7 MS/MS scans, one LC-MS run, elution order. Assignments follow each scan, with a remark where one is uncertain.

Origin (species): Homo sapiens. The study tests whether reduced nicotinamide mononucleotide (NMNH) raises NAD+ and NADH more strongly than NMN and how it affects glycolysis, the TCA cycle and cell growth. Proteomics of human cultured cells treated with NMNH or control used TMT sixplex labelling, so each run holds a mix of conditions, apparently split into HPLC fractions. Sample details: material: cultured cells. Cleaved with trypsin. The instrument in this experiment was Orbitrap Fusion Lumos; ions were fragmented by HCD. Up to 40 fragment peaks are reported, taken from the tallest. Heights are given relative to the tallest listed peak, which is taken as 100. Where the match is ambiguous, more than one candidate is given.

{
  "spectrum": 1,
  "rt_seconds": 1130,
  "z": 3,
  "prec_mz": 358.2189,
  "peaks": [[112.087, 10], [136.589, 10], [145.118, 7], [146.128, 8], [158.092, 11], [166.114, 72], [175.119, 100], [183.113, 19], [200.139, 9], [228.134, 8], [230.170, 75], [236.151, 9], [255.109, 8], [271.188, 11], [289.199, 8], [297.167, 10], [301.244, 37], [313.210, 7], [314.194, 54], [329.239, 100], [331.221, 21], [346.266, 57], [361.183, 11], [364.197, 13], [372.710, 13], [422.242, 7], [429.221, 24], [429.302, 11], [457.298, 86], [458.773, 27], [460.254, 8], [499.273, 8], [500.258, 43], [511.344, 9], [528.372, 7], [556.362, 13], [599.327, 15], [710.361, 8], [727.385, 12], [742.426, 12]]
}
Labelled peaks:
m/z 175.119: y1
m/z 331.221: y2
m/z 166.114: y2(2+)
m/z 372.710: y6(2+)
m/z 329.239: b1
m/z 457.298: b2
m/z 556.362: b3
m/z 742.426: b5
m/z 158.092: y1-NH3
m/z 313.210: y2-H2O
m/z 314.194: y2-NH3
m/z 429.221: y3-NH3
m/z 499.273: y4-H2O
m/z 500.258: y4-NH3
m/z 599.327: y5-NH3
m/z 727.385: y6-NH3
m/z 364.197: y6-NH3(2+)
m/z 301.244: a1
m/z 429.302: a2
m/z 528.372: a3
m/z 200.139: int(QV-CO)
m/z 228.134: int(QV)
m/z 112.087: immonium R-NH3
m/z 230.170: whole tag
Putative peptide: [TMT6plex]-VQVADRR [0.99]

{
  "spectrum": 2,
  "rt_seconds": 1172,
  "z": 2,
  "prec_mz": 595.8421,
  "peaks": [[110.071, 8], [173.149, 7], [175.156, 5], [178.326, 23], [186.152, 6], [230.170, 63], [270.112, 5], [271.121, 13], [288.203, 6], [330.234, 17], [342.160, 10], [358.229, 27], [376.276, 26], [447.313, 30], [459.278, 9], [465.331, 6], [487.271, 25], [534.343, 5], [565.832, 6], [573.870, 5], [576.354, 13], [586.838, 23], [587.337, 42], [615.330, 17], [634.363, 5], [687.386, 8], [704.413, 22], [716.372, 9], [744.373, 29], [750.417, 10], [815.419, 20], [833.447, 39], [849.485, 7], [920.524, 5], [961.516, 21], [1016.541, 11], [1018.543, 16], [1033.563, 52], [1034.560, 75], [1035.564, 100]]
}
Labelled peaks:
m/z 376.276: y1
m/z 447.313: y2
m/z 576.354: y3
m/z 704.413: y4
m/z 358.229: b2
m/z 487.271: b3
m/z 615.330: b4
m/z 744.373: b5
m/z 687.386: y4-NH3
m/z 330.234: a2
m/z 459.278: a3
m/z 587.337: a4
m/z 586.838: parent-H2O(2+)
m/z 230.170: whole tag
Putative peptide: [TMT6plex]-AGEQEAK[TMT6plex] [0.65]; alternatively [TMT6plex]-AGEEQAK[TMT6plex] [0.10]; alternatively other [0.25]

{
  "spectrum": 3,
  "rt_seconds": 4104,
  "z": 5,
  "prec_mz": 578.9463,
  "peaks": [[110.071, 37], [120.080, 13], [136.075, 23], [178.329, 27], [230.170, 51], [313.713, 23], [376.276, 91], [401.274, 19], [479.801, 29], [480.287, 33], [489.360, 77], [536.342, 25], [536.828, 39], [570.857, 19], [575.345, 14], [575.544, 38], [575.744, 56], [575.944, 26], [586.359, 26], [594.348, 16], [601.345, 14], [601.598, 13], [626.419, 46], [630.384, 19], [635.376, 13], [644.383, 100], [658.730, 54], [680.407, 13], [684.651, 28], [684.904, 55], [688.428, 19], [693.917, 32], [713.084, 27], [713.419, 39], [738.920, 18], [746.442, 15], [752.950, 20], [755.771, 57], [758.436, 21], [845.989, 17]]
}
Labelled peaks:
m/z 376.276: y1
m/z 489.360: y2
m/z 626.419: y3
m/z 313.713: y3(2+)
m/z 688.428: y7(2+)
m/z 752.950: y8(2+)
m/z 479.801: b4(2+)
m/z 536.342: b5(2+)
m/z 644.383: b7(2+)
m/z 693.917: b8(2+)
m/z 758.436: b9(2+)
m/z 658.730: b11(3+)
m/z 713.084: b12(3+)
m/z 755.771: b13(3+)
m/z 570.857: b6-H2O(2+)
m/z 635.376: b7-H2O(2+)
m/z 575.345: parent-H2O(5+)
m/z 575.544: parent-NH3(5+)
m/z 110.071: immonium H
m/z 136.075: immonium Y
m/z 230.170: whole tag
m/z 575.744: parent-NH3(5+)+i
m/z 575.944: parent-NH3(5+)+2i
m/z 713.419: b12(3+)+i
Putative peptide: [TMT6plex]-LK[TMT6plex]EELSEVETK[TMT6plex]YQHLK[TMT6plex] [0.99]

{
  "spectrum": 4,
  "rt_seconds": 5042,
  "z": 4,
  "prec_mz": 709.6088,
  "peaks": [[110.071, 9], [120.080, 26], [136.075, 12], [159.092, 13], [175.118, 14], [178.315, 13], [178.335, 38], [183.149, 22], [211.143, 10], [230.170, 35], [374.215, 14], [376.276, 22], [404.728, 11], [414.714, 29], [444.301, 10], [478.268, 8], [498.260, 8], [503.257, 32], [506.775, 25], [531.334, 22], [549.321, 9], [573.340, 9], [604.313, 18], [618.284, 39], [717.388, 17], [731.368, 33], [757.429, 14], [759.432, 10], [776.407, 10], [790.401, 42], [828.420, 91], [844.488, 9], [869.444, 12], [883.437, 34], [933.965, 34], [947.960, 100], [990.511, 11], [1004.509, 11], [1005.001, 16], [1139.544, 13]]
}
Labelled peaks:
m/z 175.118: y1
m/z 374.215: y3
m/z 503.257: y4
m/z 618.284: y5
m/z 731.368: y6
m/z 828.420: y7
m/z 414.714: y7(2+)
m/z 444.301: b2
m/z 531.334: b3
m/z 757.429: b5
m/z 790.401: b11(2+)
m/z 883.437: b12(2+)
m/z 947.960: b13(2+)
m/z 1004.509: b14(2+)
m/z 183.149: int(LP-CO)
m/z 211.143: int(LP)
m/z 120.080: immonium F
m/z 159.092: immonium W
m/z 230.170: whole tag
Putative peptide: [TMT6plex]-TLSPEFNERFEWELPLDEAQR [0.99]

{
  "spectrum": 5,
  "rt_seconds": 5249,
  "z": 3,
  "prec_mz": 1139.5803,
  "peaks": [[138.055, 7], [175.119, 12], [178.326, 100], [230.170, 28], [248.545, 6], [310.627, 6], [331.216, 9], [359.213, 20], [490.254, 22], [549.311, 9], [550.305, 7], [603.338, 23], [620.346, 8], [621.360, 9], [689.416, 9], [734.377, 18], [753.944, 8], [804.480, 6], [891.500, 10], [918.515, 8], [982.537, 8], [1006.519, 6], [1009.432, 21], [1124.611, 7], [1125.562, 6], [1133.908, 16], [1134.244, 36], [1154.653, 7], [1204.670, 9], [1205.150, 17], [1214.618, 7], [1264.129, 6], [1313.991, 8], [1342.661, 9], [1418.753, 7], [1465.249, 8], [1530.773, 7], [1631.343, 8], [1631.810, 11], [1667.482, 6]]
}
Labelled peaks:
m/z 175.119: y1
m/z 549.311: y4
m/z 620.346: y5
m/z 804.480: y7
m/z 891.500: y8
m/z 1204.670: y20(2+)
m/z 359.213: b1
m/z 490.254: b2
m/z 603.338: b3
m/z 734.377: b4
m/z 1009.432: b6
m/z 1342.661: b20(2+)
m/z 331.216: a1
m/z 1133.908: parent-NH3(3+)
m/z 230.170: whole tag
m/z 1134.244: parent-NH3(3+)+i
Putative peptide: [TMT6plex]-EMLMC[Carbamidomethyl]DTSGSIQLSEEQK[TMT6plex]SALAFLNR [0.90]

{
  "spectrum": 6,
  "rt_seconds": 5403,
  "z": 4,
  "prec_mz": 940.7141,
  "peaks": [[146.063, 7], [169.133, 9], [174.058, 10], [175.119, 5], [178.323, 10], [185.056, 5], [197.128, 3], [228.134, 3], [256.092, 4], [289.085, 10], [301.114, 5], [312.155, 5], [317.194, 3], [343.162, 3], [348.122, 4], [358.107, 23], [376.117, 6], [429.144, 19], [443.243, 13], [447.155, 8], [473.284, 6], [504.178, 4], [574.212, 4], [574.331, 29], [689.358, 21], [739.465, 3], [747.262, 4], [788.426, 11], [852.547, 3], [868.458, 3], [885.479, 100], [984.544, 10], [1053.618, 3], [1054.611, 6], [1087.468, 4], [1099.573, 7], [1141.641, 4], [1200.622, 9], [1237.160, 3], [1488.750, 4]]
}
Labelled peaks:
m/z 175.119: y1
m/z 317.194: y3
m/z 473.284: y5
m/z 574.331: y6
m/z 689.358: y7
m/z 788.426: y8
m/z 885.479: y9
m/z 443.243: y9(2+)
m/z 984.544: y10
m/z 1099.573: y11
m/z 1200.622: y12
m/z 174.058: b1
m/z 289.085: b2
m/z 376.117: b3
m/z 447.155: b4
m/z 504.178: b5
m/z 747.262: b7
m/z 1087.468: b10
m/z 868.458: y9-NH3
m/z 358.107: b3-H2O
m/z 429.144: b4-H2O
m/z 146.063: a1
m/z 348.122: a3
m/z 169.133: int(VP-CO)
m/z 197.128: int(VP)
m/z 228.134: int(IN)
m/z 301.114: int(GQD)
m/z 312.155: int(DVP)
m/z 343.162: int(DIN)
m/z 739.465: int(PNK[TMT6plex]GL)
m/z 852.547: int(PNK[TMT6plex]GLL)
Putative peptide: [Acetyl]-MDSAGQDINLNSPNK[TMT6plex]GLLSDSMTDVPVDTGVAAR [0.99]

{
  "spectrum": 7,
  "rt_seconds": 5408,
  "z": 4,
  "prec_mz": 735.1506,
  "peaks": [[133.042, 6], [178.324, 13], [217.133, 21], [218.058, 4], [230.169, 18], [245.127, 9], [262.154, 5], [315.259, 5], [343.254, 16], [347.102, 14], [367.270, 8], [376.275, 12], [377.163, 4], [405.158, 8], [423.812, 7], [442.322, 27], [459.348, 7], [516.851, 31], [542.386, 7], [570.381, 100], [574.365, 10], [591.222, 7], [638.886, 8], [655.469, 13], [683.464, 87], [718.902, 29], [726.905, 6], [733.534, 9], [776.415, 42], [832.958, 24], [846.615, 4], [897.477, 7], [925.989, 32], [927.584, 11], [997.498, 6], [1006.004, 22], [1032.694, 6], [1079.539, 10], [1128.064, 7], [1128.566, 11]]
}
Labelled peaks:
m/z 376.275: y1
m/z 733.534: y2
m/z 367.270: y2(2+)
m/z 846.615: y3
m/z 423.812: y3(2+)
m/z 1032.694: y4
m/z 516.851: y4(2+)
m/z 574.365: y5(2+)
m/z 638.886: y6(2+)
m/z 718.902: y7(2+)
m/z 776.415: y8(2+)
m/z 832.958: y9(2+)
m/z 897.477: y10(2+)
m/z 925.989: y11(2+)
m/z 1006.004: y12(2+)
m/z 1079.539: y13(2+)
m/z 1128.064: y14(2+)
m/z 343.254: b1
m/z 442.322: b2
m/z 570.381: b3
m/z 683.464: b4
m/z 927.584: b6
m/z 997.498: y12-NH3(2+)
m/z 315.259: a1
m/z 542.386: a3
m/z 655.469: a4
m/z 217.133: int(PF-CO)
m/z 218.058: int(C[Carbamidomethyl]G)
m/z 245.127: int(PF)
m/z 347.102: int(C[Carbamidomethyl]GE)
m/z 405.158: int(PFC[Carbamidomethyl])
m/z 591.222: int(PFC[Carbamidomethyl]GE)
m/z 133.042: immonium C(cam)
m/z 230.169: whole tag
m/z 1128.566: y14(2+)+i
Putative peptide: [TMT6plex]-IVQIPFC[Carbamidomethyl]GEIDC[Carbamidomethyl]EDWIK[TMT6plex]K[TMT6plex] [0.99]